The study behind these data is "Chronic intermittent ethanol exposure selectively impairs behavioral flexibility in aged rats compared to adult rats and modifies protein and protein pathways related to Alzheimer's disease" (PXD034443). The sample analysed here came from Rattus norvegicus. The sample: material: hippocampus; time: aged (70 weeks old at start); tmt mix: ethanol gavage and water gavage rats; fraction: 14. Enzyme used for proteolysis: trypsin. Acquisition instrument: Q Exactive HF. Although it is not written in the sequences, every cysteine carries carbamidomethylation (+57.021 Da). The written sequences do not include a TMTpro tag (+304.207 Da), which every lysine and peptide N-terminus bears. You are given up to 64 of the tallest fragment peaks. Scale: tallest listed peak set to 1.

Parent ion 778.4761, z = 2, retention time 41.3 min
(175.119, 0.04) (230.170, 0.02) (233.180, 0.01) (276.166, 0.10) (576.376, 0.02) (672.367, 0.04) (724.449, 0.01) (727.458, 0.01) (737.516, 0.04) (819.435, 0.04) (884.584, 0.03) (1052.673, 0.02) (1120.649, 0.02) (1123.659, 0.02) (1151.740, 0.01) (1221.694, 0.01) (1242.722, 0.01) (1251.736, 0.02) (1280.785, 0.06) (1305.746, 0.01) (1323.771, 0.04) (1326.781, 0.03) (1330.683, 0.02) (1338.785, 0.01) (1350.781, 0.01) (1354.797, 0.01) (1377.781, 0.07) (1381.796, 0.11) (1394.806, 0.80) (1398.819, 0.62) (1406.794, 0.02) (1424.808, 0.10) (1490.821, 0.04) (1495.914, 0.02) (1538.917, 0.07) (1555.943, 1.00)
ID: KFPAVETR [probable, 90%]
Calculated mass: 1554.9379 Da; Cleavages seen: 6 of 7; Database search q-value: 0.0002; Species: Rattus norvegicus; Order not fixed by the main ion series: P3-A4
Assignments: y1 (175.119), y2 (276.166), y6 (672.367), y7 (819.435), b1 (737.516), b2 (884.584), b4 (1052.673), b5 (1151.740), b5^2 (576.376), b6 (1280.785), precursor (1555.943)